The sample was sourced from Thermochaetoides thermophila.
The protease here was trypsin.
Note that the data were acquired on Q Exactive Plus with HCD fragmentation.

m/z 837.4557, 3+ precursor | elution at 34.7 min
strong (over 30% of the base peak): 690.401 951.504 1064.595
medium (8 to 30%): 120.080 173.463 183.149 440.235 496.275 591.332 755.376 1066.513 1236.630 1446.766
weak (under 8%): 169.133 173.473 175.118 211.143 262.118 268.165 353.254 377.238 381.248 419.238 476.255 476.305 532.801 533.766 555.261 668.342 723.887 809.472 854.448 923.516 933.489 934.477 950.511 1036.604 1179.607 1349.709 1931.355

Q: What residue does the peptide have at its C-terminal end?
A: Arginine, i.e. R.

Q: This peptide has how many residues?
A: Residue count: 20.

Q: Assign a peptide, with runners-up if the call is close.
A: [TMT6plex]-FVDVFNLPIGIDPVSLDQHR
Reliability: 99%
Could also be: none found

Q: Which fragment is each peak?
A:
m/z 120.080: imm F
m/z 175.118: y1
m/z 183.149: int(LP-CO)
m/z 211.143: int(LP)
m/z 262.118: int(FN)
m/z 268.165: int(PIG)
m/z 377.238: b1
m/z 381.248: int(LPIG)
m/z 440.235: y3
m/z 476.255: y8++
m/z 476.305: b2
m/z 496.275: int(PIGID)
m/z 533.766: y9++
m/z 555.261: y4
m/z 591.332: b3
m/z 668.342: y5
m/z 690.401: b4
m/z 723.887: y13++
m/z 755.376: y6
m/z 854.448: y7
m/z 923.516: a6
m/z 934.477: b6-NH3
m/z 951.504: b6
m/z 1036.604: a7
m/z 1064.595: b7
m/z 1179.607: y10
m/z 1236.630: y11
m/z 1349.709: y12
m/z 1446.766: y13

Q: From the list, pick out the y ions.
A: y1, y3, y4, y5, y6, y7, y8, y9, y10, y11, y12 and y13.

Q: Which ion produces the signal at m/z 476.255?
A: m/z 476.255 = y8++; the last 8 residues (PVSLDQHR), charge 2+.

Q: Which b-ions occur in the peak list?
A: b1, b2, b3, b4, b6 and b7.

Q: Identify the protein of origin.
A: Alpha,alpha-trehalose phosphate synthase subunit-like protein (CTHT_0055710, G0SC30, Chaetomium thermophilum), residues 376 to 395.